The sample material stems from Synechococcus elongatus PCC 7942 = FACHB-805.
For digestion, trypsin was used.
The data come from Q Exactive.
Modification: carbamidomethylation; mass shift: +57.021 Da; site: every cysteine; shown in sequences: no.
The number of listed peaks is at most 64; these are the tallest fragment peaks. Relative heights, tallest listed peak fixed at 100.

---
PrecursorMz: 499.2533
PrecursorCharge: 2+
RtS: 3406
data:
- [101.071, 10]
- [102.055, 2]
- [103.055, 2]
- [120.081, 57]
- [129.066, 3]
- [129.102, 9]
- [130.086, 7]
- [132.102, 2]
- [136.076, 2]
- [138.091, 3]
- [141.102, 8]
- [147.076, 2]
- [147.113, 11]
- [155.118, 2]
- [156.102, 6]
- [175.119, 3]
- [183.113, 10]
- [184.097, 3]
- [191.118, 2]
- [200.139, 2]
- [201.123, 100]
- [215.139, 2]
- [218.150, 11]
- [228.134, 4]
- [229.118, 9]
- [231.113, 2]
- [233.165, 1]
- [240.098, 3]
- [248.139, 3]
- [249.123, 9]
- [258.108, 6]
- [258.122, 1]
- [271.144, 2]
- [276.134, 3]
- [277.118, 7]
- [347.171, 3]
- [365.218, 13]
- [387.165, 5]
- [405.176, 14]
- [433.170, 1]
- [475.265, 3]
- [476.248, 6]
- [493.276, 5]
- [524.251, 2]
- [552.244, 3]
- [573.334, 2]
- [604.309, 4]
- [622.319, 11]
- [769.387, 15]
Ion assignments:
a2+ 201.123
imm F 120.081
y6+ 769.387
int(FEQ) 405.176
y3+ 365.218
y2+ 218.150
y1+ 147.113
y5+ 622.319
imm Q 101.071
y1-H2O+ 129.102
b2+ 229.118
int(FE-CO) 249.123
int(FE) 277.118
y1-NH3+ 130.086
y4-NH3+ 476.248
int(EQ) 258.108
y4+ 493.276
int(FEQ-H2O) 387.165
y5-H2O+ 604.309
int(EQ-H2O) 240.098
int(QF) 276.134
y4-H2O+ 475.265
int(QF-CO) 248.139
int(FEQF) 552.244
int(QFA) 347.171
imm E 102.055
y2-H2O+ 200.139
ID: DLFEQFAK (prob. 99%)
Modified residues: none
Elemental formula: C47H68N10O14
Calculated monoisotopic mass: 996.4916 Da
Precursor error: +0.4 ppm
Intensity explained: 84%
Bond coverage: 6 of 7
Order not fixed by the main ion series: D1-L2